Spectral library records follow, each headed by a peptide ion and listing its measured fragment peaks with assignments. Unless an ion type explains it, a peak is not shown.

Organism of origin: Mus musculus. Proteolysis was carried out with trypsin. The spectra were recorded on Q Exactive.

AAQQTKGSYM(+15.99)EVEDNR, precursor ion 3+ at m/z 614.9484
136.076, 41.0 (immonium Y)
143.082, 61.0 (b2)
175.119, 18.0 (y1)
200.103, 11.0 (int AQ)
230.150, 7.0 (int TK)
257.125, 7.0 (int QQ)
271.141, 22.0 (b3)
289.162, 100.0 (y2)
404.189, 29.0 (y3)
533.231, 99.0 (y4)
632.300, 73.0 (y5)
640.298, 9.0 (y11-CH4SO^2)
672.301, 28.0 (y11^2)
722.822, 41.0 (y12^2)
761.341, 89.0 (y6)
772.400, 10.0 (b8)
778.344, 71.0 (y13-NH3^2)
786.855, 30.0 (y13^2)
842.373, 48.0 (y14-NH3^2)
844.378, 12.0 (y7-CH4SO)
850.883, 19.0 (y14^2)
908.372, 12.0 (y7)
935.464, 17.0 (b9)
1215.500, 23.0 (y10)
Match confidence: 99%

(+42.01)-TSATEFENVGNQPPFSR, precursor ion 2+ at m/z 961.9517
175.119, 9.0 (y1)
213.087, 11.0 (b2-H2O)
231.097, 8.0 (b2)
262.151, 10.0 (y2)
284.124, 11.0 (b3-H2O)
302.134, 18.0 (b3)
385.172, 29.0 (b4-H2O)
403.182, 13.0 (b4)
506.271, 10.0 (y4)
514.214, 37.0 (b5-H2O)
532.225, 12.0 (b5)
586.301, 7.0 (y5-NH3)
603.325, 100.0 (y5)
679.293, 8.0 (b6)
731.387, 11.0 (y6)
845.428, 9.0 (y7)
885.428, 6.0 (y8-NH3)
902.447, 61.0 (y8)
1001.520, 12.0 (y9)
1021.450, 20.0 (b9)
1115.560, 22.0 (y10)
1227.590, 5.0 (y11-NH3)
1244.610, 20.0 (y11)
1320.580, 7.0 (b12)
1391.670, 24.0 (y12)
1520.720, 9.0 (y13)
1621.780, 5.0 (y14)
Match confidence: 99%

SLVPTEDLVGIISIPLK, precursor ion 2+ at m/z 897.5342
129.102, 33.0 (y1-H2O)
147.113, 13.0 (y1)
171.113, 14.0 (int GI)
173.128, 49.0 (a2)
183.113, 10.0 (b2-H2O)
183.149, 35.0 (int IP-CO)
199.107, 22.0 (int PT)
201.123, 100.0 (b2)
211.144, 38.0 (int IP)
231.098, 11.0 (int TE)
300.191, 17.0 (b3)
310.140, 14.0 (int PTE-H2O)
328.152, 12.0 (int PTE)
357.249, 65.0 (y3)
443.179, 27.0 (int PTED)
556.262, 20.0 (int PTEDL)
655.328, 17.0 (int PTEDLV)
670.450, 15.0 (y6)
747.943, 56.0 (y14^2)
840.554, 49.0 (y8)
939.637, 19.0 (y9)
1296.770, 11.0 (y12)
1397.830, 11.0 (y13)
1494.880, 61.0 (y14)
Match confidence: 99%